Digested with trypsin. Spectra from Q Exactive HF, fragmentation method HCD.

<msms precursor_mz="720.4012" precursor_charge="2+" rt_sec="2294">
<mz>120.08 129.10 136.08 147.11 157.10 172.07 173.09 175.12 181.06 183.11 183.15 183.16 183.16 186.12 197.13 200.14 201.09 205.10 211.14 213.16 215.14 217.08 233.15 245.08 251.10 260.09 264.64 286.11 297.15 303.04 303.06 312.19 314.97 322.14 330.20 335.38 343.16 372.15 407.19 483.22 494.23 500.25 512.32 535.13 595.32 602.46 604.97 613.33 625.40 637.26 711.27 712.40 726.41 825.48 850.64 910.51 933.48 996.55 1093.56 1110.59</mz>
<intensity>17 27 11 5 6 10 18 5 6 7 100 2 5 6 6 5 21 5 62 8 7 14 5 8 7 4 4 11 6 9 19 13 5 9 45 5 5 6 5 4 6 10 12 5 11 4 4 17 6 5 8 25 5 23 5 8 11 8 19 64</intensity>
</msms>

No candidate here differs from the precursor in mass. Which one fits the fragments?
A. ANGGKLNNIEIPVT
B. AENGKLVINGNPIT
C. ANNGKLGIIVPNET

Which one? B, AENGKLVINGNPIT.

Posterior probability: 0.99
Peak annotations: 173.09 a2, 201.09 b2, 215.14 y2-H2O, 233.15 y2, 286.11 internal NGN, 312.19 y3-H2O, 330.20 y3, 372.15 b4, 483.22 b5-NH3, 500.25 b5, 595.32 b6-H2O, 613.33 b6, 712.40 b7, 825.48 b8, 996.55 b10, 1093.56 b11-NH3, 1110.59 b11